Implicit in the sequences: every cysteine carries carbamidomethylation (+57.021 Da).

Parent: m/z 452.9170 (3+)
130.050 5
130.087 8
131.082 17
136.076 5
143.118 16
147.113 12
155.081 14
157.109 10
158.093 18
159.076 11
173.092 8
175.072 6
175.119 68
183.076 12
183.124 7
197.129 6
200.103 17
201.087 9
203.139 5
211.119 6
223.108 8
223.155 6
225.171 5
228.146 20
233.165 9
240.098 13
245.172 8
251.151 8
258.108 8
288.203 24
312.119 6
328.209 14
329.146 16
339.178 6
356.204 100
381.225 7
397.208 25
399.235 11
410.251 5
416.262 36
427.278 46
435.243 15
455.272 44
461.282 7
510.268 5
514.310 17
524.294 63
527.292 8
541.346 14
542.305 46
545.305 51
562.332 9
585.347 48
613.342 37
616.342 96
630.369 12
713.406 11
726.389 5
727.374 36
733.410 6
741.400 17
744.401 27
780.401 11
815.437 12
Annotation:
131.08: internal SA-CO
157.11: y1-H2O
158.09: y1-NH3
159.08: internal SA
173.09: internal AE-CO
175.12: y1
183.08: internal AE-H2O
200.10: internal AQ
201.09: internal AE
211.12: b2-NH3
228.15: b2
240.10: internal EQ-H2O
258.11: internal EQ
288.20: y2
328.21: a3
329.15: internal QAE
339.18: b3-NH3
356.20: b3
399.24: y3-NH3
416.26: y3
427.28: a4
455.27: b4
514.31: a5
524.29: b5-H2O
527.29: y4-H2O
542.31: b5
545.31: y4
585.35: a6
613.34: b6
616.34: y5
713.41: a7
726.39: y6-H2O
727.37: y6-NH3
741.40: b7
744.40: y6
815.44: y7
Possible sequences:
- RAQVSAQAEQLR (0.99)
Elemental formula: C55H97N21O19
Precursor mass error: +1.6 ppm
Share of listed intensity explained: 80%
Backbone bonds with an ion: 10 of 11
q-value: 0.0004
Observed mass: 1355.729 Da
Order taken from the database: R1-A2

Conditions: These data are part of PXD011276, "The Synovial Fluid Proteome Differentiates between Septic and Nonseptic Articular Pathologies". The sample was taken from Equus caballus. The peptides come from proteins digested with trypsin. Acquisition was done on Q Exactive.